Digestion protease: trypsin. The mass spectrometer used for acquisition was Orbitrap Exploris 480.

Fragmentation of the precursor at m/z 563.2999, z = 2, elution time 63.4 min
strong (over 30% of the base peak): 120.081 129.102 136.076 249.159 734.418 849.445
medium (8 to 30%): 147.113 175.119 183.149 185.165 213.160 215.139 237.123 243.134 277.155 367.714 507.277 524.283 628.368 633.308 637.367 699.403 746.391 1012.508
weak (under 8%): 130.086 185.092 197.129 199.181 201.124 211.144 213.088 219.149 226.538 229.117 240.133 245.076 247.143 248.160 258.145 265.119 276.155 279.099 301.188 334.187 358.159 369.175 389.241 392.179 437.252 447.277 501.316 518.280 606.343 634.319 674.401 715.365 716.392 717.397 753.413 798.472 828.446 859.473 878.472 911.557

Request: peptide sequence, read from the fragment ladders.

Precursor m/z 563.2999 at 2+ works out to 1124.585 Da neutral mass.

y series, reading in from the C-terminus, initial value water plus a proton (19.018):
y1 175.119: +156.101 = R
y3 437.252: +262.133 = a gap that could be V + Y
y4 524.283: +87.031 = S
y5 637.367: +113.084 = L/I
y6 734.418: +97.051 = P
y7 849.445: +115.027 = D
y8 1012.508: +163.063 = Y
End of the y ladder to MH+: 113.08 = L/I

b ions: N-terminus first, starting mass one proton (1.007):
b2 277.155: +276.148 = a gap that could be L/I + Y
b3 392.179: +115.024 = D

Together the steps give LYDPLS<262.133>R, with each open stretch written as its mass. Each L may be isoleucine.

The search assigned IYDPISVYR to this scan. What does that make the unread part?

262.133 = VY (calculated 262.132)
Calculated mass 1124.587 Da; observed 1124.585 Da.

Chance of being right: 99%
Matched peaks: 136.076 Y immonium, 175.119 y1, 183.149 int(PI-CO), 185.092 int(DP-CO), 201.124 int(IS), 211.144 int(PI), 213.088 int(DP), 249.159 a2, 277.155 b2, 279.099 int(YD), 367.714 y6²⁺, 392.179 b3, 437.252 y3, 524.283 y4, 637.367 y5, 717.397 y6-NH3, 734.418 y6, 849.445 y7, 1012.508 y8
Looks chimeric with: IEQKTDLLIDEIEK [z=3] - 147.113 y1, 243.134 b2, 276.155 y2, 389.241 y3, 518.280 y4, 633.308 y5, 715.365 b6, 746.391 y6, 828.446 b7, 859.473 y7